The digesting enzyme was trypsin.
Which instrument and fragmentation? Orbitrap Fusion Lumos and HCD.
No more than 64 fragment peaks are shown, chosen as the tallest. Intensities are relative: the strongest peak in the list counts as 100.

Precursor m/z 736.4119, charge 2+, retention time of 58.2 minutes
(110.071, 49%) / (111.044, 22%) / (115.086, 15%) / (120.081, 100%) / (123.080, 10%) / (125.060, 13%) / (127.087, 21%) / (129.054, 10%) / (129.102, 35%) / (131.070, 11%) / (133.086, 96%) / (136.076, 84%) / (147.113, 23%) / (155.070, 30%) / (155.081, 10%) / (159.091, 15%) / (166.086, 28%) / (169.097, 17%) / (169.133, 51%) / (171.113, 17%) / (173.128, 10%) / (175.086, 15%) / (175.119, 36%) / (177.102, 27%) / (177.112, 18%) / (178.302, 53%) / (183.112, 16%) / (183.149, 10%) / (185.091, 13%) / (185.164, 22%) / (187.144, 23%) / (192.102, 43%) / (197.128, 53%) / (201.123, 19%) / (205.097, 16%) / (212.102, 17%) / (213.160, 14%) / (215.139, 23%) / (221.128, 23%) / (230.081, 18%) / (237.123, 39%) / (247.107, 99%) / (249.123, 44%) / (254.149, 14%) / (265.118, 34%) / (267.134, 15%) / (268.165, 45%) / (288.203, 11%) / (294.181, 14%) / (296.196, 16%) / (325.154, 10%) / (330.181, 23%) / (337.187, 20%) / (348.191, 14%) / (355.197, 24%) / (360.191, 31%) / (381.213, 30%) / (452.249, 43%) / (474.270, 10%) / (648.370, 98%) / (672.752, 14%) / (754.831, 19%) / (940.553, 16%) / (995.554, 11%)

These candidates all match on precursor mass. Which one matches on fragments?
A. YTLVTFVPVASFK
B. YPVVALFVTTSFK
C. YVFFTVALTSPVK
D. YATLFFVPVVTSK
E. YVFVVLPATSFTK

Candidate A: YTLVTFVPVASFK. Looking at matched b and y ions, we get 7 for A, 4 for B, 1 for C, 1 for D and 1 for E.

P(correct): 99%
Interpreted peaks: {"y1": 147.113, "y2": 294.181, "y3": 381.213, "y4": 452.249, "y6": 648.370, "y9": 995.554, "b2": 265.118, "y1-H2O": 129.102, "b2-H2O": 247.107, "b3-H2O": 360.191, "a2": 237.123, "int PVA": 268.165, "int VPV": 296.196, "int VTF-H2O": 330.181, "int VTF": 348.191, "int PVAS": 355.197, "immonium F": 120.081, "immonium Y": 136.076}